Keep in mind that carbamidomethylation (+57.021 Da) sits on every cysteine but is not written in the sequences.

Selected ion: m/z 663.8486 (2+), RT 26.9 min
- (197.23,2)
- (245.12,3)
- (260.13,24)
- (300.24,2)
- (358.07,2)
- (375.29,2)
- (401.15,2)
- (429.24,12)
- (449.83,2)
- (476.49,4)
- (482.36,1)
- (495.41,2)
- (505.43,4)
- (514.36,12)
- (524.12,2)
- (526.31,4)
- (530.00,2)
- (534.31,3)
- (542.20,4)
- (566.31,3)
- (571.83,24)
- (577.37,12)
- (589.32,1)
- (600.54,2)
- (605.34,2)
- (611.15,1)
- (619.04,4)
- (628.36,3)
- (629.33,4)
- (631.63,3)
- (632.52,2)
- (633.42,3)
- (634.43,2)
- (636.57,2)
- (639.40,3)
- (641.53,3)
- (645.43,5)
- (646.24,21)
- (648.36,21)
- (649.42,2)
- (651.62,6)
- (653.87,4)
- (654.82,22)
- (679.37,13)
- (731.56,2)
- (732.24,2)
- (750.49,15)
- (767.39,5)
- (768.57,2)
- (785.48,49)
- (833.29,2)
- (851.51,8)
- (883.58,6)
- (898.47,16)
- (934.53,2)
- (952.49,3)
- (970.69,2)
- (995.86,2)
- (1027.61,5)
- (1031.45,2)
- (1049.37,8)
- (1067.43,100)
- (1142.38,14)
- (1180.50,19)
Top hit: AIDEIHATTDIK - 99%
Theoretical neutral mass: 1325.6827 Da
Backbone bonds with an ion: 11 of 11
Measured neutral mass: 1325.683 Da
Stretches of unproven order: none
Assigned peaks:
| m/z | ion |
|---|---|
| 260.13 | y2 |
| 375.29 | y3 |
| 476.49 | y4 |
| 577.37 | y5 |
| 648.36 | y6 |
| 785.48 | y7 |
| 898.47 | y8 |
| 1027.61 | y9 |
| 1142.38 | y10 |
| 571.83 | y10(2+) |
| 628.36 | y11(2+) |
| 300.24 | b3 |
| 429.24 | b4 |
| 542.20 | b5 |
| 679.37 | b6 |
| 750.49 | b7 |
| 851.51 | b8 |
| 952.49 | b9 |
| 1067.43 | b10 |
| 1180.50 | b11 |
| 767.39 | y7-H2O |
| 833.29 | b8-H2O |
| 934.53 | b9-H2O |
| 1049.37 | b10-H2O |
| 514.36 | a5 or y9(2+) |
| 654.82 | prec-H2O(2+) |
| 649.42 | y6+i |
| 768.57 | y7-H2O+i |

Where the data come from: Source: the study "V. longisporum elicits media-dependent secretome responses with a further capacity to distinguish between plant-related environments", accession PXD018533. The specimen is from Verticillium longisporum. Experimental condition: strain: Vl43; material: culture supernatant (exoproteome); medium: simulated xylem medium; time: 4 days in test medium after 4 days pre-culture. Protein cleavage by trypsin. Acquisition details: instrument LTQ Orbitrap Velos, fragmentation CID. Fragment masses are of low resolution, good to about 0.5 m/z.